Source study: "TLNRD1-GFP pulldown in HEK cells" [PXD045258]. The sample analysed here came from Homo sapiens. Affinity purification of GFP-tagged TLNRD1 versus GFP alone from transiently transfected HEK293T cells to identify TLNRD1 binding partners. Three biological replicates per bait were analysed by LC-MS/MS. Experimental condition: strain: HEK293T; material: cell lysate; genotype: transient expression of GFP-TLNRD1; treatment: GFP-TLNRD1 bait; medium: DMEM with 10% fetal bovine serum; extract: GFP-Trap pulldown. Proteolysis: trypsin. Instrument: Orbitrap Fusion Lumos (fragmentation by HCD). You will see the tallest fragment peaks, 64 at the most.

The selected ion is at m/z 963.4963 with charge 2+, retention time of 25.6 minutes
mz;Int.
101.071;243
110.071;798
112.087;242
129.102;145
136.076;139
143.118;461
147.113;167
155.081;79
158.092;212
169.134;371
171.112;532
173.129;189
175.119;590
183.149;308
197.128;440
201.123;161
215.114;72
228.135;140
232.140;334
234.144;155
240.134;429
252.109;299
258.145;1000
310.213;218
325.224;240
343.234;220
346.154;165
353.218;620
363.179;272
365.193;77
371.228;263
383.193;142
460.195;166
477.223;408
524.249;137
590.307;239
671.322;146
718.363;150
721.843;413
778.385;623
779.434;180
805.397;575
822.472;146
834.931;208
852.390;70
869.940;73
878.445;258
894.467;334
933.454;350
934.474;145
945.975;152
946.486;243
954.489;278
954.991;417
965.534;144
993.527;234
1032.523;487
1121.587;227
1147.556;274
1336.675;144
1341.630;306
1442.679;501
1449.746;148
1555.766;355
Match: GLSILTH[+57.0215]DVQSQLNMGR
Confidence: 90%
PTMs: carbamidomethylation on H7 | Elemental formula: C80H136N26O27S | Monoisotopic mass: 1924.9789 Da | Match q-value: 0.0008 | Source protein: Talin rod domain-containing protein 1 (TLNRD1, Q9H1K6) | Taxon: Homo sapiens | Residues whose order the peaks leave open: G1-L2
Peak annotations:
mz,ion
258.145,b3
110.071,immonium H
778.385,y13²⁺
353.218,b4-H2O
175.119,y1
805.397,y7
171.112,b2
1442.679,y12
1032.523,y9
143.118,a2
240.134,b3-H2O
954.991,parent-NH3²⁺
721.843,y12²⁺
477.223,y4
1555.766,y13
933.454,y8
232.140,y2
894.467,b8
1341.630,y11
954.489,parent-H2O²⁺
1147.556,y10
363.179,y3
371.228,b4
878.445,y15²⁺
101.071,immonium Q
112.087,immonium R-NH3
590.307,y5
993.527,b9
1121.587,b10
343.234,a4
158.092,y1-NH3
834.931,y14²⁺
173.129,int. LS-CO
779.434,b7
460.195,y4-NH3
346.154,y3-NH3
201.123,int. LS
718.363,y6
671.322,y11²⁺
965.534,a9
1336.675,b12
228.135,int. VQ
524.249,int. LTH[+57.0215]D
869.940,y15-NH3²⁺
215.114,y2-NH3